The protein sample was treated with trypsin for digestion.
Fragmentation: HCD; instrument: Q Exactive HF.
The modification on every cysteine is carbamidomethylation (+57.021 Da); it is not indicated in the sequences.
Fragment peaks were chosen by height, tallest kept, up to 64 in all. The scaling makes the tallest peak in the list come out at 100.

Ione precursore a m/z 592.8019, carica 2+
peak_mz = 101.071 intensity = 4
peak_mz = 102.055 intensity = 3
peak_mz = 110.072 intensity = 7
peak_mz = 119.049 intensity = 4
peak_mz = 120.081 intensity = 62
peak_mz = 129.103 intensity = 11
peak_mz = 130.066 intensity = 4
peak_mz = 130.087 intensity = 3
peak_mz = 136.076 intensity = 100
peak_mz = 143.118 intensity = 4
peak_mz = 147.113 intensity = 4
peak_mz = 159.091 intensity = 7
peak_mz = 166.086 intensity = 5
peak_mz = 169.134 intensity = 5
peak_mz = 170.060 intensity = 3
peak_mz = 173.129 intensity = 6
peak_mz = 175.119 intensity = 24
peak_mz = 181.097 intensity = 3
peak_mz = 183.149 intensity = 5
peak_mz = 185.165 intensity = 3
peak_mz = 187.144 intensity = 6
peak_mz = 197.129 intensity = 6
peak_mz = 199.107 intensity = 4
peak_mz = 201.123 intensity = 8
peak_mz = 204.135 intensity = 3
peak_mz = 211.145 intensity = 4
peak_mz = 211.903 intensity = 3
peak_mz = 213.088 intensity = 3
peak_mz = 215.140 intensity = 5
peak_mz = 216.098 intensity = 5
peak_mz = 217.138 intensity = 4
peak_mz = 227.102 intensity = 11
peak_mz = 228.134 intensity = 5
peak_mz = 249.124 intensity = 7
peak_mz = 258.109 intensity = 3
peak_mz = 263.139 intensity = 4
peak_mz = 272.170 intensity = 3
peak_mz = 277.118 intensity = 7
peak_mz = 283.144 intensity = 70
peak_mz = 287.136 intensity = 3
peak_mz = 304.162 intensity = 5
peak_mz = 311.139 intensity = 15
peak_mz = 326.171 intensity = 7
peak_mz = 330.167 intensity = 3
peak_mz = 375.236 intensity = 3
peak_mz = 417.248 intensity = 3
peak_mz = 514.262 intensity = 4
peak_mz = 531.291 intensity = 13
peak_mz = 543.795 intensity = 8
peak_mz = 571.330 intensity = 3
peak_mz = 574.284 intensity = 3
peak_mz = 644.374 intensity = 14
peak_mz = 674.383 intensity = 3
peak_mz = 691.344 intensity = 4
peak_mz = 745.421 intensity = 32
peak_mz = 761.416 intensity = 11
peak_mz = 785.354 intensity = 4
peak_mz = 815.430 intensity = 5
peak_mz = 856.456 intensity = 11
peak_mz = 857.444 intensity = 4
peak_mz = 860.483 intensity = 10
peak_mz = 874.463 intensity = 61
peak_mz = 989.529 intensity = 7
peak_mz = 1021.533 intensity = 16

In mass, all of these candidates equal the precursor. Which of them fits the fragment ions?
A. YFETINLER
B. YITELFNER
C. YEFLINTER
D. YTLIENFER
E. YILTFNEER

Candidate A.

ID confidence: firm
Fragment annotation: 102.055 imm(E), 120.081 imm(F), 136.076 imm(Y), 175.119 y1, 187.144 internal-TI-CO, 197.129 internal-TI-H2O, 215.140 internal-TI, 228.134 internal-IN, 249.124 internal-FE-CO, 277.118 internal-FE, 283.144 a2, 287.136 y2-NH3, 304.162 y2, 311.139 b2, 417.248 y3, 514.262 y4-NH3, 531.291 y4, 644.374 y5, 745.421 y6, 856.456 y7-H2O, 857.444 y7-NH3, 874.463 y7, 1021.533 y8